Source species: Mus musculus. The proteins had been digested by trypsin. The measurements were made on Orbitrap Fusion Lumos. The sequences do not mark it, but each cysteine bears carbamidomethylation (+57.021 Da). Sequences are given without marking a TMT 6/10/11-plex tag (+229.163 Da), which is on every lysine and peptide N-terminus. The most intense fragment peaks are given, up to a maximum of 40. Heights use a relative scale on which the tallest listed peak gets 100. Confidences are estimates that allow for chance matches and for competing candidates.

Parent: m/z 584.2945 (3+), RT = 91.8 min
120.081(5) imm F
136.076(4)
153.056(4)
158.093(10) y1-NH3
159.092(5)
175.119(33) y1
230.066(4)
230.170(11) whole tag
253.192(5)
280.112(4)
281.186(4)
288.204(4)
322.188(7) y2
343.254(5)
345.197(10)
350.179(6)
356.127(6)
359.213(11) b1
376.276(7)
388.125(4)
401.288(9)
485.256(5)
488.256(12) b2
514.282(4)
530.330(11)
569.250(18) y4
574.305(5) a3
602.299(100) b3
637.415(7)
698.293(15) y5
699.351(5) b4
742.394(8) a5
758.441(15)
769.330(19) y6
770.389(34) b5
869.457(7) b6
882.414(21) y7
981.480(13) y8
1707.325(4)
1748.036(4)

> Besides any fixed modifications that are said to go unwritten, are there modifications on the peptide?
Nope.

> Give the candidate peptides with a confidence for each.
EENPAVLAESCFR, 99%

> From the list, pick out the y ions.
y1, y2, y4, y5, y6, y7 and y8.

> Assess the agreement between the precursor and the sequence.
A theoretical m/z of 584.2926 puts the error at +3.3 ppm.

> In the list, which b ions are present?
b1, b2, b3, b4, b5 and b6.